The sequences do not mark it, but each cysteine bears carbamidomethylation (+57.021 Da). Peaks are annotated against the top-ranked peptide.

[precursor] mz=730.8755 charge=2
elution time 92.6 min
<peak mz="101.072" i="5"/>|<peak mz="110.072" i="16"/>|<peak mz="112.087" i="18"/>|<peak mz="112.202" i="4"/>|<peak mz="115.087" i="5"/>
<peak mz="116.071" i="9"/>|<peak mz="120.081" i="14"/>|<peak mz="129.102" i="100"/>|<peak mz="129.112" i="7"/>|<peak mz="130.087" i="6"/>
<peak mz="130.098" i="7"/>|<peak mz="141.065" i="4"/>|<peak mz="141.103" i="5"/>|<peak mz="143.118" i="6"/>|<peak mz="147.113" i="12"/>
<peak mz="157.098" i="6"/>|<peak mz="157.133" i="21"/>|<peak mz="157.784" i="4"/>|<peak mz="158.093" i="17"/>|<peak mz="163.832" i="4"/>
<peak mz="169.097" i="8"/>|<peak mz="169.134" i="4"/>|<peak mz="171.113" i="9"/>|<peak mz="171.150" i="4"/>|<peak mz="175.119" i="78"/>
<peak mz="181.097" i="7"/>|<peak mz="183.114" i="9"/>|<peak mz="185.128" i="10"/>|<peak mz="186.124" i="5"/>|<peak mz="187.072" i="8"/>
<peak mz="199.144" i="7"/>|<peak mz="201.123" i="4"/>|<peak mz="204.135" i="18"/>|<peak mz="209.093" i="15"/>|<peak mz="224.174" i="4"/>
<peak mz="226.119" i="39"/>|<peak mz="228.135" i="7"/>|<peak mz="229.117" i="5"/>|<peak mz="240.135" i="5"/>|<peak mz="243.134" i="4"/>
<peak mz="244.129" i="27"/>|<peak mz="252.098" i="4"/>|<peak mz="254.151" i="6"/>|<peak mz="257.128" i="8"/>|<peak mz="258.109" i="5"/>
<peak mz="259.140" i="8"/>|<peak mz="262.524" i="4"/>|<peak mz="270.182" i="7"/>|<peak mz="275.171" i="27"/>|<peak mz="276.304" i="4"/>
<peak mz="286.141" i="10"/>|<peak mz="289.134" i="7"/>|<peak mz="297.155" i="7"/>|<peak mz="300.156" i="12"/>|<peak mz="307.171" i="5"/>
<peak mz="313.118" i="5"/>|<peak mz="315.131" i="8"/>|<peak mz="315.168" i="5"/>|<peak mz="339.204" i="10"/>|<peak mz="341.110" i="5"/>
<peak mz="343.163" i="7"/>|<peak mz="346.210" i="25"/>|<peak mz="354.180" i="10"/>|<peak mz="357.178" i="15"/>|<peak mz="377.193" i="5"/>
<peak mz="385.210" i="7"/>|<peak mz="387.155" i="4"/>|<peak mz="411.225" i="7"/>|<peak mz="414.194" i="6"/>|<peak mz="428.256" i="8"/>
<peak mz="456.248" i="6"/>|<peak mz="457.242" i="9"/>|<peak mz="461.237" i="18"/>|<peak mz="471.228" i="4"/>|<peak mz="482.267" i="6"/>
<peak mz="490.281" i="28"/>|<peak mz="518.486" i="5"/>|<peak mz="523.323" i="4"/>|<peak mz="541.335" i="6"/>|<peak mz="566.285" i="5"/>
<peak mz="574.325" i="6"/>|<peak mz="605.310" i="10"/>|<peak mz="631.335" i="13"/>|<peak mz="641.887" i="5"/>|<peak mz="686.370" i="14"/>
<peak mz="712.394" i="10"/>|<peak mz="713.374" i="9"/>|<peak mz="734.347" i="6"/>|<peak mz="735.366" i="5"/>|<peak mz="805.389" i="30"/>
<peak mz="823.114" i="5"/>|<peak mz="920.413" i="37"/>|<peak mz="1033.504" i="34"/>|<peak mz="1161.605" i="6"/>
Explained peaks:
- 112.087: imm(R-NH3)
- 129.112: imm(R)
- 157.133: a2
- 158.093: y1-NH3
- 175.119: y1
- 185.128: b2
- 289.134: y2-NH3
- 300.156: b3
- 315.168: internal ADK
- 377.193: y3
- 411.225: b4-NH3
- 428.256: b4
- 490.281: y4
- 523.323: b5-H2O
- 541.335: b5
- 605.310: y5
- 734.347: y6
- 805.389: y7
- 920.413: y8
- 1033.504: y9
- 1161.605: y10
Suggested sequence: LADKLDAEDLAMR
Certainty: confident
Theoretical neutral mass: 1459.7341 Da
Intensity explained: 33%
Backbone bonds with an ion: 10 of 12
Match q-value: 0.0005
Taxon: Chlamydomonas reinhardtii
Precursor neutral mass: 1459.736 Da

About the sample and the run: The sample is from Chlamydomonas reinhardtii. The study characterises the ciliary glycocalyx of Chlamydomonas reinhardtii, whose main component is the mucin-like glycoprotein FMG1B, using cryo-EM, cryo-ET and proteomics, and compares wild type with fmg1b and fmg1a-fmg1b mutants. The runs deposited here are in-source CID LC-MS/MS analyses of isolated cilia from the wild-type strain, used to identify N-glycosites of FMG1B. Experimental condition: strain: M32; genotype: wild type; material: isolated cilia. Proteolysis: trypsin. Recorded with HCD fragmentation (instrument: Q Exactive HF).